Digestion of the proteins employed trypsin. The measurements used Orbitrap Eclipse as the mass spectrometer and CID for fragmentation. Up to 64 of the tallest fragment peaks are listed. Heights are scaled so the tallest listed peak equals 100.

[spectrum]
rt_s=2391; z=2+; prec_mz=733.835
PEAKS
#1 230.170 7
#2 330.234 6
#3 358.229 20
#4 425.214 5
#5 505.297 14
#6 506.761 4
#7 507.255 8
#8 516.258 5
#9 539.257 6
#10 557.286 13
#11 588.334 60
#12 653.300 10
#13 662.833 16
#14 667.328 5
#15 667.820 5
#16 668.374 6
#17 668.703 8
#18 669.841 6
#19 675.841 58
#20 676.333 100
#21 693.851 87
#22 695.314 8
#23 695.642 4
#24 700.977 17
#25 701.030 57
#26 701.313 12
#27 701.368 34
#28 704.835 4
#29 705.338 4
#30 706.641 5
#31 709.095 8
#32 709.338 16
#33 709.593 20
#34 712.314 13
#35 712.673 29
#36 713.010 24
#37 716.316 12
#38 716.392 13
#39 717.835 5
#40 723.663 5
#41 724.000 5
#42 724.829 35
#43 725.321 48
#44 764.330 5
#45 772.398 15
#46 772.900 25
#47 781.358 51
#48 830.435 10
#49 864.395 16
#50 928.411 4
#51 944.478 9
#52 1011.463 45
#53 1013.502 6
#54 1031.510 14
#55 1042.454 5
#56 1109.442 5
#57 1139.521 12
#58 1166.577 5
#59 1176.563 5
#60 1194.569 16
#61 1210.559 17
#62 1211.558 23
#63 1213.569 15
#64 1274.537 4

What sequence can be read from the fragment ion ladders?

Since the precursor at m/z 733.835 has charge 2+, its neutral mass is 1465.655 Da.

y series read C-terminus first; origin at water plus a proton (19.018):
y(n) 425.214: +406.196 = a gap, left open
y(n) 539.257: +114.043 = N
y(n) 653.300: +114.043 = N
y(n) 781.358: +128.058 = Q
y(n) 1109.442: +328.084 = a gap, left open
Difference between MH+ and the last y ion: 357.22 = Q with the terminal +229.16

Reading from the N-terminal end, the b series starts at a proton (1.007):
b1 358.229: +357.222 = Q with the terminal +229.16
b2 505.297: +147.068 = F
b(n) 928.411: +423.114 = a gap, left open
b(n) 1042.454: +114.043 = N
Beyond the last b ion, up to the whole peptide (MH+, less water): 406.20 = a gap, left open

b 505.297 plus y 781.358 differs from the neutral mass plus two protons by 181.02 = T(+79.97)

Result: [+229.1629]-QFT[+79.9663]QNN[406.196], incomplete where a mass is shown.

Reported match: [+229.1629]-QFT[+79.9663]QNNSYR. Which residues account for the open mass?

406.196 Da is SYR, whose residues add up to 406.196.
Its calculated mass is 1465.655 Da, and the precursor gives 1465.655.

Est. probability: 0.99
Assignments: 588.33 [b3-H3PO4]; 781.36 [y6]; 725.32 [precursor-NH3++]; 1011.46 [y8-H3PO4]; 724.83 [precursor-H2O++]; 358.23 [b1]; 864.40 [y7-H3PO4]; 1194.57 [b8-H3PO4]; 1031.51 [b7-H3PO4]; 505.30 [b2]; 716.39 [b4-H3PO4]; 653.30 [y5]; 830.44 [b5-H3PO4]; 944.48 [b6-H3PO4]; 230.17 [tag ion]; 539.26 [y4]; 330.23 [a1]; 1042.45 [b6]; 425.21 [y3]; 1109.44 [y8]; 764.33 [y6-NH3]; 928.41 [b5]; 1274.54 [b8-H2O]